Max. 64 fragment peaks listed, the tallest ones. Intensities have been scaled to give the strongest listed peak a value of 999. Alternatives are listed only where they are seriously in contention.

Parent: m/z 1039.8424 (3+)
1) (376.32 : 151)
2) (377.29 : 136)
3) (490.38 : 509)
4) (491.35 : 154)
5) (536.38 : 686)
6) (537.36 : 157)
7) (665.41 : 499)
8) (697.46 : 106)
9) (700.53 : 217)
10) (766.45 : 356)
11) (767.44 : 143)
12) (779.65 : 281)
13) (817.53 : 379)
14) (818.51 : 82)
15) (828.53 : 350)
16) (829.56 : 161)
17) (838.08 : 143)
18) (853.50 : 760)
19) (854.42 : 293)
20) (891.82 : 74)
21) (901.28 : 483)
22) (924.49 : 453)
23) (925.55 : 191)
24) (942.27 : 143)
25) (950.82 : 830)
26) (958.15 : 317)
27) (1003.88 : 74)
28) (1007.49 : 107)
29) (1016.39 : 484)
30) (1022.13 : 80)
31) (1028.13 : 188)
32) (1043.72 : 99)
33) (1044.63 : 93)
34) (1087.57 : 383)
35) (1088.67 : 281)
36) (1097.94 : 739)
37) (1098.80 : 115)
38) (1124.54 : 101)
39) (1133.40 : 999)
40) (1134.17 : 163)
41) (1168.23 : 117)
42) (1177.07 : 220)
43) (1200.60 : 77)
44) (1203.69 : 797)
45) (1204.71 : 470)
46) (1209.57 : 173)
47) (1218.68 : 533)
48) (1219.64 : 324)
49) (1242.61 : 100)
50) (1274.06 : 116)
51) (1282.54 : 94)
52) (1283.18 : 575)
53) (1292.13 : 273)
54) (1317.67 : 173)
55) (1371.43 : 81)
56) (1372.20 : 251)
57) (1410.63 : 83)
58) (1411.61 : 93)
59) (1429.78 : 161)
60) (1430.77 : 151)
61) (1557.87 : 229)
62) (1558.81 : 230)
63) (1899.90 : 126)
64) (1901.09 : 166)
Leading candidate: [TMT6plex]-FLPLQSQC[Carbamidomethyl]PEGAGDAVMYASTEC[Carbamidomethyl]K[TMT6plex]
Probability: 99%
Chemical formula: C129[13C]8H215N31[15N]2O43S3 | Monoisotopic mass: 3116.5023 Da | Precursor mass error: +1.0 ppm | Explained intensity: 78% | Source protein: Kelch-like ECH-associated protein 1 (KEAP1, Q14145) | Residues: 16-39 | Species: Homo sapiens | Neutral mass: 3116.505 Da | Order not shown by the fragments: P3-L4, S6-Q7, P9-E10, G11-A12, G13-A15
Assigned peaks:
y1 376.32
b2 490.38
b2 M+1 491.35
y2 536.38
y2 M+1 537.36
y3 665.41
b4 700.53
y4 766.45
y4 M+1 767.44
b12 2+ 779.65
b5 828.53
b5 M+1 829.56
y5 853.50
y5 M+1 854.42
b15-H2O 2+ 891.82
b15 2+ 901.28
y6 924.49
y6 M+1 925.55
b16 2+ 950.82
y16 2+ 958.15
b17 2+ 1016.39
b7 1043.72
y7 1087.57
y7 M+1 1088.67
b18 2+ 1097.94
b19 2+ 1133.40
b8 1203.69
b8 M+1 1204.71
y20 2+ 1209.57
y8 1218.68
y8 M+1 1219.64
y9 1317.67
y23 2+ 1371.43
b10 1429.78
b10 M+1 1430.77
b12 1557.87
b12 M+1 1558.81
b16 1899.90
b16 M+1 1901.09

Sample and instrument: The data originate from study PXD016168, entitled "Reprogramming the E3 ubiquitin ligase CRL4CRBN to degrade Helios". Sample from Homo sapiens. Experimental condition: run type: fraction series; strain: Jurkat; material: cells; health: T-cell acute lymphoblastic leukemia cell line; time: 4 hours; tmt channels: vehicle (DMSO) x3, ALV1 1 µM, ALV2 1 µM; fraction: 15. Proteins were proteolysed with trypsin. Run on Orbitrap Fusion Lumos, fragmented with CID. Fragment masses are of low resolution, good to about 0.5 m/z.